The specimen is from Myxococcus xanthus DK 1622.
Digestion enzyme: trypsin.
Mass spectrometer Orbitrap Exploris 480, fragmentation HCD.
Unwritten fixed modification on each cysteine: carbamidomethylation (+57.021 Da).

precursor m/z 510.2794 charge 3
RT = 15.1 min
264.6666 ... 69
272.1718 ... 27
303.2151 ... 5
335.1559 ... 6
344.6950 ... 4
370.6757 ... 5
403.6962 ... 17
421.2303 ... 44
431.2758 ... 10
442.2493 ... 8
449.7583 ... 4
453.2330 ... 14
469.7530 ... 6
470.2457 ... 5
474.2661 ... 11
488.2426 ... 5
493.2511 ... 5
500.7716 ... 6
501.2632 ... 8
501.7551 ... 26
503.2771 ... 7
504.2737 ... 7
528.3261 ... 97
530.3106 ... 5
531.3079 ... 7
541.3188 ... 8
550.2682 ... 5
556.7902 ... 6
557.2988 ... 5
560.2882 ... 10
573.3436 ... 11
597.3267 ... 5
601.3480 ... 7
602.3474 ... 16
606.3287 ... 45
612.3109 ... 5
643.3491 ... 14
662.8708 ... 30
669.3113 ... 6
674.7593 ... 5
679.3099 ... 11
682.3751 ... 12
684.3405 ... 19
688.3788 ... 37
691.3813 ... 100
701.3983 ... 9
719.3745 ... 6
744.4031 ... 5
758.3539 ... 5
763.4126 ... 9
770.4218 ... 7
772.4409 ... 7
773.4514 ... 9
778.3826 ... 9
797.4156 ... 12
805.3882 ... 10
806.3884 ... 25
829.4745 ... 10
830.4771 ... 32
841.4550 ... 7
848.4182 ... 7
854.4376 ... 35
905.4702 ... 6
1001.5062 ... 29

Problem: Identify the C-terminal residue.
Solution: Arginine, written R.

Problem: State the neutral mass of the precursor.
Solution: 1527.816 Da [(m/z − 1.00728) × 3].

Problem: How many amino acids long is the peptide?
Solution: 13 amino acid residues.

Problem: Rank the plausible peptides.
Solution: FGIVRDPTDPQKR (0.99)

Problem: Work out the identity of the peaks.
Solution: 264.6666 -> y4++, 303.2151 -> y2, 344.6950 -> b6++, 421.2303 -> y7++, 431.2758 -> y3, 442.2493 -> y11+++, 504.2737 -> prec-H2O+++, 528.3261 -> y4, 556.7902 -> y9++, 597.3267 -> y10-H2O++, 606.3287 -> y10++, 643.3491 -> y5, 662.8708 -> y11++, 682.3751 -> y12-H2O++, 688.3788 -> b6, 691.3813 -> y12++, 744.4031 -> y6, 841.4550 -> y7, 1001.5062 -> b9